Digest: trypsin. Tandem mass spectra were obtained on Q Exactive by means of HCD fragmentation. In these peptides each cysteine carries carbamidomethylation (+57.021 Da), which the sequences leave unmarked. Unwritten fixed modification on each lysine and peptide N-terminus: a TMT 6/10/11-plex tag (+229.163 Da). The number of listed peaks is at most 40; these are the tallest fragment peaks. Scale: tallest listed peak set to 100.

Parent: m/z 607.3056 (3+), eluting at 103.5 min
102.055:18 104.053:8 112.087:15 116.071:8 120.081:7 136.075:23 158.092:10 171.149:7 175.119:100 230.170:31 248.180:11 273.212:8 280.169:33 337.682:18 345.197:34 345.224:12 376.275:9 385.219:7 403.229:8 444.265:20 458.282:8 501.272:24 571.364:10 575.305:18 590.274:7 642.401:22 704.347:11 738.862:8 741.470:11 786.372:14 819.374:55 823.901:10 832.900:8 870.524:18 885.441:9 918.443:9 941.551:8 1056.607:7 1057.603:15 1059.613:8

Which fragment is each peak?
175.119  y1
403.229  y3
280.169  y4 2+
337.682  y5 2+
501.272  y8 2+
345.197  b1
444.265  b2
575.305  b3
704.347  b4
819.374  b5
918.443  b6
158.092  y1-NH3
385.219  y3-H2O
786.372  y6-NH3
885.441  y7-NH3
102.055  immonium E
104.053  immonium M
112.087  immonium R-NH3
230.170  tag ion

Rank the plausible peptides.
DVMEDVVEDRLDR [almost certain]
Apparently also in the isolation window: DLLAVEAVR/2 at m/z 607.87, with y3 345.224, b2 458.282, b3 571.364, b4 642.401, b5 741.470, b7 941.551